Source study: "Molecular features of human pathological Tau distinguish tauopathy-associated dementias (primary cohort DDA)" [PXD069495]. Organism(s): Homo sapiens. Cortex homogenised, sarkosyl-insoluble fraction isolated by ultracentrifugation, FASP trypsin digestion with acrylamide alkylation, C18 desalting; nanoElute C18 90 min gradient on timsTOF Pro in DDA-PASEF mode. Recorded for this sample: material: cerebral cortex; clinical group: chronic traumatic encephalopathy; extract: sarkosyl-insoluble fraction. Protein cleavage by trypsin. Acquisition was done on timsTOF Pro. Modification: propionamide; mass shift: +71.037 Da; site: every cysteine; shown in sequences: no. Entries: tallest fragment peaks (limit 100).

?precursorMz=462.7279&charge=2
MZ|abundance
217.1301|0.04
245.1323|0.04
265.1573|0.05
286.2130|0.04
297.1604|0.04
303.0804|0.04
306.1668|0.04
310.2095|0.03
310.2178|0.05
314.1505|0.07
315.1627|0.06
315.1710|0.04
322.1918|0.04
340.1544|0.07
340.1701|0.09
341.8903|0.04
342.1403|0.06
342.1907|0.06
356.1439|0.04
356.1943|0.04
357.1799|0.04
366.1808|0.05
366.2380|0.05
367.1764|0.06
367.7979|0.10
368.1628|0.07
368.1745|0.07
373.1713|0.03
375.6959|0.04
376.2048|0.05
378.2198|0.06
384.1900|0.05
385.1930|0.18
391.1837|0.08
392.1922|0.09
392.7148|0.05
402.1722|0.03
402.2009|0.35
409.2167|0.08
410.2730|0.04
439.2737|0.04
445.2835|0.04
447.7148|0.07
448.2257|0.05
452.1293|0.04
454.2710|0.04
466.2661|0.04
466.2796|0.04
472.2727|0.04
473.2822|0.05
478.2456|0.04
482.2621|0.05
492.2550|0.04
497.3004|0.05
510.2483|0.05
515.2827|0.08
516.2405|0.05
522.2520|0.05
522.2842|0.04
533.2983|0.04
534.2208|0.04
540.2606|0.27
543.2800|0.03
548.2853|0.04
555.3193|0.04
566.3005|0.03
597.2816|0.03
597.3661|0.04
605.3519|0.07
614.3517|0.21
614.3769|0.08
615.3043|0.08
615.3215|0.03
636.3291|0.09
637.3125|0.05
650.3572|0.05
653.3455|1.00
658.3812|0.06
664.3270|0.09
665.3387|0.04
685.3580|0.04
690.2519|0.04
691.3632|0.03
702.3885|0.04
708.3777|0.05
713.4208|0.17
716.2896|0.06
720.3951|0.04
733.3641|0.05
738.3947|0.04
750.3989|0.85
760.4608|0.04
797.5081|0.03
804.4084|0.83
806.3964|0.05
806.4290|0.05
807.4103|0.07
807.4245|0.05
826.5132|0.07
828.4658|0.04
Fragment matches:
322.1918  y2 +FR
409.2167  y3 +S
540.2606  y4 +M
653.3455  y5 +L
750.3989  y6 +P
375.6959  y6++
385.1930  b3 +CPL
516.2405  b4 +M
392.1922  y3-NH3
522.2520  y4-H2O
636.3291  y5-NH3
733.3641  y6-NH3
367.1764  b3-H2O
Rank 1: CPLMSFR [good, 95%]
Modifications: only the fixed ones
Molecular formula: C40H65N11O10S2
Error: +6.0 ppm
Intensity explained: 34%
Bond coverage: 5 of 6
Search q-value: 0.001
Source protein: WD repeat-containing protein 13 (WDR13, Q9H1Z4)
Observed mass: 923.441 Da
Order not shown by the fragments: F6-R7